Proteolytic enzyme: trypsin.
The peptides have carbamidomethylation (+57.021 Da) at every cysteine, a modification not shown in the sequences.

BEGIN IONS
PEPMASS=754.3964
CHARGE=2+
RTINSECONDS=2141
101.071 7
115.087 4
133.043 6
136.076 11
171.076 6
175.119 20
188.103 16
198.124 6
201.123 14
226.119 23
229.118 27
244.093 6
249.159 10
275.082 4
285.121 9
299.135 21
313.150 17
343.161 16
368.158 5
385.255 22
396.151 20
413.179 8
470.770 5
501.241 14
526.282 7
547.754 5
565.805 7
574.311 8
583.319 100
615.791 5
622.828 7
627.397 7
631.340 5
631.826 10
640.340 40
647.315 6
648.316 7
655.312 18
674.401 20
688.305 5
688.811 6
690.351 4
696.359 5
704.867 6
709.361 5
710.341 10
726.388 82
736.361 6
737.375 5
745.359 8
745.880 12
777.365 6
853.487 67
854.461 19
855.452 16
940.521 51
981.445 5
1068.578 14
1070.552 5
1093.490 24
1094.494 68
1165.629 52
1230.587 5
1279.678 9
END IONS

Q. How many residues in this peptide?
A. Length: 13 residues.

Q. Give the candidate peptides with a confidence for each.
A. VENPQSPENKPLR
Confidence: 0.99
Runners-up: none close

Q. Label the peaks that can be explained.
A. Imm-Q (101.071), y1 (175.119), internal PQ-CO (198.124), a2 (201.123), internal PQ (226.119), b2 (229.118), internal EN (244.093), internal PQS (313.150), b3 (343.161), y3 (385.255), y9-NH3++ (526.282), y10-H2O++ (574.311), y10++ (583.319), y5 (627.397), y11-H2O++ (631.340), y11-NH3++ (631.826), y11++ (640.340), y12++ (704.867), parent-NH3++ (745.880), y7 (853.487), y8 (940.521), y9 (1068.578), y10 (1165.629), y11 (1279.678)

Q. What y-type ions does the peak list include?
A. y1, y3, y5, y7, y8, y9, y10, y11 and y12.